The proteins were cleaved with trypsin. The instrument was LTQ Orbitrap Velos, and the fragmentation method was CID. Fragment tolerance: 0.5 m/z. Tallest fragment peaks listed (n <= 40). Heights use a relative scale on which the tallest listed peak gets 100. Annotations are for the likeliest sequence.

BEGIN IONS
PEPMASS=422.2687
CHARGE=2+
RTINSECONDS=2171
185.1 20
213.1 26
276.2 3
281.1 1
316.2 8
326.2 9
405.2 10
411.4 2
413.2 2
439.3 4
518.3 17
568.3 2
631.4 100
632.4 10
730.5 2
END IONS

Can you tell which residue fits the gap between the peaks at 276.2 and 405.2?
Here the gap is 129.0, a match for glutamate (E) with its residue mass of 129.0.

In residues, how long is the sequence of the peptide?
The peptide has 7 residues.

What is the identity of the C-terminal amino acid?
Arginine (R)

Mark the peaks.
y5 (631.4) | b2 (213.1) | a2 (185.1) | y4 (518.3) | y3 (405.2) | y5 isotope (632.4) | b3 (326.2) | y5++ (316.2) | b4 (439.3) | y2 (276.2) | p-H2O++ (413.2) | a4 (411.4) | b5 (568.3) | y6 (730.5)

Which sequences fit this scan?
* LVLIETR 99%

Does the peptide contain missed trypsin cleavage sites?
The peptide contains none.

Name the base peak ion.
The peak at m/z 631.4 belongs to y5, i.e. the last 5 residues (LIETR), charge 1+.